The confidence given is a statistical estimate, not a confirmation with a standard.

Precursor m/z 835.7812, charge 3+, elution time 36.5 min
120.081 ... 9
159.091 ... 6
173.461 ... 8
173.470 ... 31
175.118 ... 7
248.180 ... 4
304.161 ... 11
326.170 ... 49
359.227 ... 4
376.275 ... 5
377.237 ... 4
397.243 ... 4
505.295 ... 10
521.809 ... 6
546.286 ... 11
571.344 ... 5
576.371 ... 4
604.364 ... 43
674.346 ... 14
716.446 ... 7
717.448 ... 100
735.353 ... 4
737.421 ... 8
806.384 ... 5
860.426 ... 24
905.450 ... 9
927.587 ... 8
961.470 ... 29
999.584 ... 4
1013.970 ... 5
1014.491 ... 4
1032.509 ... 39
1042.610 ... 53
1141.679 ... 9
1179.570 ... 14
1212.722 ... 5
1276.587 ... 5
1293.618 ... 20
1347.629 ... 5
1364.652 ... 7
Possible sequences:
- (tmt)-FQVLPLDVANFATWQLEER, probability 0.99
Modified residues: a TMT 6/10/11-plex tag on the N-terminus; Chemical formula: C114[13C]4H178N27[15N]O32; Calculated mass: 2504.3266 Da; Mass error: -1.9 ppm; Matched intensity: 82%; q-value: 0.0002; Protein: tRNA (adenine(58)-N(1))-methyltransferase non-catalytic subunit TRM6 (CTHT_0020790, G0S3F1); Position in protein: 195-213; Protein's organism: Chaetomium thermophilum; Neutral mass: 2504.322 Da; Order not fixed by the main ion series: P5-L6, L16-E17
Ions assigned:
120.081 ... 9 [imm. F]
159.091 ... 6 [imm. W]
173.461 ... 8 [?]
173.470 ... 31 [?]
175.118 ... 7 [y1]
248.180 ... 4 [?]
304.161 ... 11 [y2]
326.170 ... 49 [PLD internal]
359.227 ... 4 [?]
376.275 ... 5 [?]
377.237 ... 4 [b1]
397.243 ... 4 [?]
505.295 ... 10 [b2]
521.809 ... 6 [?]
546.286 ... 11 [y4]
571.344 ... 5 [?]
576.371 ... 4 [a3]
604.364 ... 43 [b3]
674.346 ... 14 [y5]
716.446 ... 7 [?]
717.448 ... 100 [b4]
735.353 ... 4 [?]
737.421 ... 8 [?]
806.384 ... 5 [?]
860.426 ... 24 [y6]
905.450 ... 9 [?]
927.587 ... 8 [b6]
961.470 ... 29 [y7]
999.584 ... 4 [?]
1013.970 ... 5 [?]
1014.491 ... 4 [y8-H2O]
1032.509 ... 39 [y8]
1042.610 ... 53 [b7]
1141.679 ... 9 [b8]
1179.570 ... 14 [y9]
1212.722 ... 5 [b9]
1276.587 ... 5 [y10-NH3]
1293.618 ... 20 [y10]
1347.629 ... 5 [y11-NH3]
1364.652 ... 7 [y11]

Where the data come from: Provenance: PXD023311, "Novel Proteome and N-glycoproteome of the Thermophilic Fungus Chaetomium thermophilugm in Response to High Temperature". Species: Thermochaetoides thermophila. Conditions of this sample: strain: CGMCC 3.17990; material: mycelium; medium: CCM medium; time: 3 days growth; temperature: 30, 50 and 55 °C mixed in one TMT set; fraction: 15. Peptides were produced with trypsin as the protease. Which instrument and fragmentation? Q Exactive Plus and HCD.